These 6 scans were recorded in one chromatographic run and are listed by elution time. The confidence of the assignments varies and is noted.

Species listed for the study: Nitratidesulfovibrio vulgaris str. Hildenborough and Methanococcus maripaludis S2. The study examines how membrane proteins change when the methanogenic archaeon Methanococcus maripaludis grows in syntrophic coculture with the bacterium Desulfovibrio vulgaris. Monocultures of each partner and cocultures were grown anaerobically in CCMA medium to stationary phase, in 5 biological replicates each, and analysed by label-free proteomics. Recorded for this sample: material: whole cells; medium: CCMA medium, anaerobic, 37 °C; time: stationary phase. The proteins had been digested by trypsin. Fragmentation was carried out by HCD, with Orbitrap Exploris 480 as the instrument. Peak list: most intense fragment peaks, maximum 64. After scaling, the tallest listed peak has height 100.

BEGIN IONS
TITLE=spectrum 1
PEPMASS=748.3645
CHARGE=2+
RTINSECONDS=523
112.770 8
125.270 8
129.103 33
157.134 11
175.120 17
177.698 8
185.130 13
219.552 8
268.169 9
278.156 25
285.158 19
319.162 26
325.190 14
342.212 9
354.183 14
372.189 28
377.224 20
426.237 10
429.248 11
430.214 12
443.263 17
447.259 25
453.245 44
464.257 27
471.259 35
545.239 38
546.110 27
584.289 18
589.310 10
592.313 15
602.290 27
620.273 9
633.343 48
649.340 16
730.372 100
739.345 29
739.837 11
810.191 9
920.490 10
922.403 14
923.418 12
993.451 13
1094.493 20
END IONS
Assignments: none made
Proposed sequence: no reliable match

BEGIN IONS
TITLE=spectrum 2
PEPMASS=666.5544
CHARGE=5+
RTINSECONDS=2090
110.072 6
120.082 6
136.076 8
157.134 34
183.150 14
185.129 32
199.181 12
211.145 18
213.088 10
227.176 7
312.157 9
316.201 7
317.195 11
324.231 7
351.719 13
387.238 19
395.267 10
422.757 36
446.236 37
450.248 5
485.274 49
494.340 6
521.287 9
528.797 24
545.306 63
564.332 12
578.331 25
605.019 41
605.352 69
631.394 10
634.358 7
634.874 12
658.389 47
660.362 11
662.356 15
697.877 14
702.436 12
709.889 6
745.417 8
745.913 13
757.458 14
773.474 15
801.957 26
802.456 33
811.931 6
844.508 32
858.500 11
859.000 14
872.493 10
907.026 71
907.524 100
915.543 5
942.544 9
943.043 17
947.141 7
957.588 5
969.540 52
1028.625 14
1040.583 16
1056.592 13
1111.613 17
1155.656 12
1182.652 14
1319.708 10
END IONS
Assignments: immonium H 110.072, immonium F 120.082, immonium Y 136.076, a2 199.181, b2 227.176, y12^2+ 662.356, y13^2+ 697.877, y14-H2O^2+ 745.417, y14-NH3^2+ 745.913, y15^2+ 811.931
Proposed sequence: LLYTQDQLREEGLFDIAGITEHKPDVATR [60%]
Probably co-isolated: IAPLLAVHAAAPDVLVEAAR, 3+, precursor 666.39. Ions: b2 185.129, y3 317.195, b4 395.267, y4 446.236, y5 545.306, y6 658.389, y7 757.458, b10 957.588, y9 969.540, b11 1028.625, y11 1111.613, y12 1182.652, y13 1319.708

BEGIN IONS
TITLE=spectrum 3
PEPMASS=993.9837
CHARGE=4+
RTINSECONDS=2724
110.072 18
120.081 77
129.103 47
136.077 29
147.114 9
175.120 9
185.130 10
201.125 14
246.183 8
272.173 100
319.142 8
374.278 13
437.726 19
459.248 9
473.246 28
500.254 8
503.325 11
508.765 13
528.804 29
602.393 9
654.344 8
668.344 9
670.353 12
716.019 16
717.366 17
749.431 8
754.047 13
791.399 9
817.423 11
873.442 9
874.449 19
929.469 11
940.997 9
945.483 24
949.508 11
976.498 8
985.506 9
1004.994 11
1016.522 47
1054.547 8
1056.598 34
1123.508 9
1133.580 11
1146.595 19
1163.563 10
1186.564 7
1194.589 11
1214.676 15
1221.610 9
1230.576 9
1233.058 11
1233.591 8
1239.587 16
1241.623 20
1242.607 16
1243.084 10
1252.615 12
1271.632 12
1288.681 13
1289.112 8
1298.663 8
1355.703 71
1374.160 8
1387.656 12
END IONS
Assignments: none made
Proposed sequence: unknown

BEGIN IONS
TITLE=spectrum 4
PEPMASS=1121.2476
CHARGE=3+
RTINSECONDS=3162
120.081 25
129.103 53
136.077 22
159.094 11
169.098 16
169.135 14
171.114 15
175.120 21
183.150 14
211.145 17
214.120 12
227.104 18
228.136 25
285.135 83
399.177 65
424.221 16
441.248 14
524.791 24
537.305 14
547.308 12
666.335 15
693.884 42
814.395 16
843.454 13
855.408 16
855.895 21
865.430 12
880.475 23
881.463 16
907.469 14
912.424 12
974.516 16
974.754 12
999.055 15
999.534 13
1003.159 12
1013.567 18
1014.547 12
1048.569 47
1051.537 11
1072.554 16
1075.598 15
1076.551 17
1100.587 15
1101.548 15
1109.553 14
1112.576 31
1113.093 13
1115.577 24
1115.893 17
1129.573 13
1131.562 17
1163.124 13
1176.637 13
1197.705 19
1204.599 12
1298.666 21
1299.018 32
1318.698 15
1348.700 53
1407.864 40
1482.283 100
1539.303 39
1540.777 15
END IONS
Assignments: immonium F 120.081, immonium W 159.094, y1 175.120, int(GIG) 228.136, b2 285.135, b3 399.177, b6 666.335, y7 843.454, y18^2+ 999.055, y9 1013.567, y20^2+ 1113.093, p-NH3^3+ 1115.577, y25^2+ 1348.700, y28^2+ 1482.283, y29^2+ 1539.303
Proposed sequence: FHNPGIGEGEVLDRVAAVMEQVGINPVWATR [90%]
Modified residues: none
Chemical formula: C149H233N43O44S
Protein: Oligopeptide/dipeptide ABC transporter, ATP-binding protein (DVU_0165, Q72FP8)
Position in protein: 133-163
Species: Nitratidesulfovibrio vulgaris

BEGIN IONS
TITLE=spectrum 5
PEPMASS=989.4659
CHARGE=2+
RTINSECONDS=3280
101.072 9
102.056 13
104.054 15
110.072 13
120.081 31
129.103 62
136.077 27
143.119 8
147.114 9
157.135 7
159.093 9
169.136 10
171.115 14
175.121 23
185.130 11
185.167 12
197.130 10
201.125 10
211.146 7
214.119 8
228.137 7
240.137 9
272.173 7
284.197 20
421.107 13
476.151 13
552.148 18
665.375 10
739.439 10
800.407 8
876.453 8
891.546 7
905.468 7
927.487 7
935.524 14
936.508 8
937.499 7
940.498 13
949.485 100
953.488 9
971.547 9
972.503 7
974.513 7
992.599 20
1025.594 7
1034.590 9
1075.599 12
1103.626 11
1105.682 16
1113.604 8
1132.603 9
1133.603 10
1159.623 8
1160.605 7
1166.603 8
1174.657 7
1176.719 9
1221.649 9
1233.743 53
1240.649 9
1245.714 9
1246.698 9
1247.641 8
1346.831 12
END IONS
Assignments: none made
Proposed sequence: unassigned

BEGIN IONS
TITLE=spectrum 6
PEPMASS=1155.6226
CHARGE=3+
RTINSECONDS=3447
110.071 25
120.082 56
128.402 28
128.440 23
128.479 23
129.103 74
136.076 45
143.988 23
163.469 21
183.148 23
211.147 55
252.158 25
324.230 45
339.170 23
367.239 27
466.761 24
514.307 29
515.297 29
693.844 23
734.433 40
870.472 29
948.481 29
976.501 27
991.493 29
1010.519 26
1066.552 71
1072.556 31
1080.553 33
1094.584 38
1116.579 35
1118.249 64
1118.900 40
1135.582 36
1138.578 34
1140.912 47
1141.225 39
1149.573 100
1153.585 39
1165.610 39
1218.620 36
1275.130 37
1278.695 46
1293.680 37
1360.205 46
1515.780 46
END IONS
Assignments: none made
Proposed sequence: no confident match